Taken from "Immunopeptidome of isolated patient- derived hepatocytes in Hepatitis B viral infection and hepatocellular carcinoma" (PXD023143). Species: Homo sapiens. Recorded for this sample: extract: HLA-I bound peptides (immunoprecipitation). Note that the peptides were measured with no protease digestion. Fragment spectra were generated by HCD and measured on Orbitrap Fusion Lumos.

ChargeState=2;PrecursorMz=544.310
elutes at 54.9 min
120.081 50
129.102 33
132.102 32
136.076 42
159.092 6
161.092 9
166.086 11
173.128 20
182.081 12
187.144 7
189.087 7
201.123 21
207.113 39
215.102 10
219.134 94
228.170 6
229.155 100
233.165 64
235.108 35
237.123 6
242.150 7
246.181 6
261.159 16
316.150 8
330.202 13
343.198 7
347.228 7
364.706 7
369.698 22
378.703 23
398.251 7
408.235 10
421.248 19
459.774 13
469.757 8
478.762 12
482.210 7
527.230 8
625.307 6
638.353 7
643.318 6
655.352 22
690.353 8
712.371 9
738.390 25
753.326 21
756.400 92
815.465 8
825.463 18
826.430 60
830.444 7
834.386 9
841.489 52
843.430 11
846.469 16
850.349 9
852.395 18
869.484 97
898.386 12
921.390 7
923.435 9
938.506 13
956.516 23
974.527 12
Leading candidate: IQRQETISL
How sure: 99%
Modified residues: none
Calculated mass: 1086.6033 Da
Bonds covered: 7 of 8
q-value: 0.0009
Organism: Homo sapiens
Precursor neutral mass: 1086.605 Da
Annotated peaks:
ion	m/z
y1	132.102
y2	219.134
y7	846.469
y8	974.527
b2	242.150
b3	398.251
b5	655.352
b6	756.400
b6++	378.703
b7	869.484
b8	956.516
b8++	478.762
y2-H2O	201.123
b6-H2O	738.390
b6-H2O++	369.698
b8-H2O	938.506
b8-H2O++	469.757
a7	841.489